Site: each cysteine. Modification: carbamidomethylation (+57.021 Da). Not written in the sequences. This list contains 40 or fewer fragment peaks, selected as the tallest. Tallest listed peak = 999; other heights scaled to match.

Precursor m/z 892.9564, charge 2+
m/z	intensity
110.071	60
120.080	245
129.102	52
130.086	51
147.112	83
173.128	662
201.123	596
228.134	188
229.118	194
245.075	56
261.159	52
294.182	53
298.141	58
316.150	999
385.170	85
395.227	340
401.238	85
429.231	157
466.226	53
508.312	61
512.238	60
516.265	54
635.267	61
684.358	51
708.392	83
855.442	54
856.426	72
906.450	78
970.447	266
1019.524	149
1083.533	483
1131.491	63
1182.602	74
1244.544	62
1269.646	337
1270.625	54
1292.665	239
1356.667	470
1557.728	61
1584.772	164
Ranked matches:
1) SIDISSVLDM[Oxidation]EAITFK: high, 99%
Modified residues: oxidation on M10
Elemental formula: C78H129N17O28S
Intensity explained: 84%
Bonds covered: 12 of 15
Protein: Calpain-1 catalytic subunit (CAPN1, P07384)
Observed mass: 1783.898 Da
Residues whose order the peaks leave open: S1-I2, D9-M10, E11-A12
Fragment matches:
110.071	60	?
120.080	245	imm F
129.102	52	y1-H2O
130.086	51	y1-NH3
147.112	83	y1
173.128	662	a2
201.123	596	b2
228.134	188	?
229.118	194	int ID
245.075	56	?
261.159	52	?
294.182	53	y2
298.141	58	b3-H2O
316.150	999	b3
385.170	85	?
395.227	340	y3
401.238	85	a4
429.231	157	b4
466.226	53	?
508.312	61	y4
512.238	60	?
516.265	54	b5
635.267	61	?
684.358	51	b7-H2O
708.392	83	y6
855.442	54	?
856.426	72	?
906.450	78	y8-CH4SO
970.447	266	y8
1019.524	149	?
1083.533	483	y9
1131.491	63	?
1182.602	74	y10
1244.544	62	?
1269.646	337	y11
1270.625	54	?
1292.665	239	y12-CH4SO
1356.667	470	y12
1557.728	61	?
1584.772	164	y14

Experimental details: Source organism: Homo sapiens. Fragmentation: HCD.